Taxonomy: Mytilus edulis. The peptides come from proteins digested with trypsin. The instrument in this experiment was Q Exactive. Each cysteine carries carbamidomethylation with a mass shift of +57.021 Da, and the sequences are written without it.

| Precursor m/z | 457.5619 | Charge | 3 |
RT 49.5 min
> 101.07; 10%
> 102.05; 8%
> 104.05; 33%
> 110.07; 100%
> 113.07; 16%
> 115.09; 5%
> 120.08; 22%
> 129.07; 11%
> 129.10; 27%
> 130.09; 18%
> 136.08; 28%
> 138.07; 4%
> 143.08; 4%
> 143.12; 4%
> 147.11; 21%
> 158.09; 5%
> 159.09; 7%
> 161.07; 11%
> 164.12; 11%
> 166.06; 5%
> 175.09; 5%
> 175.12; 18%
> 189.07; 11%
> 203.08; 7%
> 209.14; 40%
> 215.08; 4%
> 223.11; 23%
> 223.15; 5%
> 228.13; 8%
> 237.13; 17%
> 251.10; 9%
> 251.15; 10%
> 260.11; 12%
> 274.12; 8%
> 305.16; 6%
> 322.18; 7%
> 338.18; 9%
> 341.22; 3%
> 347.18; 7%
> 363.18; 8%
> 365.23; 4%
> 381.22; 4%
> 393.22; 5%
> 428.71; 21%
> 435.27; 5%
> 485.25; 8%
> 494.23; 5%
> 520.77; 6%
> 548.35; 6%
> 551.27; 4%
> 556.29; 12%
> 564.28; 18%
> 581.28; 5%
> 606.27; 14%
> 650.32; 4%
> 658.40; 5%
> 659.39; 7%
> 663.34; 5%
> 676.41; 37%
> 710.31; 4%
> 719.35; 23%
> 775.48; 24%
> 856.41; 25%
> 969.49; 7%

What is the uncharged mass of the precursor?
(m/z − 1.00728) × 3 = 1369.664 Da.

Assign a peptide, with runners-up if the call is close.
- AGMAALHLNESEK (prob. 0.99)

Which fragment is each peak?
110.07 imm. H; 104.05 imm. M; 129.10 y1-18; 856.41 y7; 719.35 y6; 147.11 y1; 428.71 y7^2; 130.09 y1-17; 606.27 y5; 260.11 b3; 556.29 y10^2; 189.07 internal-GM; 129.07 b2; 161.07 internal-GM-28; 251.15 internal-LH; 101.07 a2; 102.05 imm. E; 228.13 internal-LN; 363.18 y3; 274.12 internal-MAA; 485.25 y8^2; 969.49 y8; 322.18 internal-ALH; 203.08 internal-MA; 520.77 y9^2; 435.27 internal-ALHL; 223.15 internal-LH-28; 393.22 internal-AALH; 494.23 internal-HLNE; 115.09 internal-AA-28; 175.09 internal-MA-28; 650.32 y12^2; 143.08 internal-AA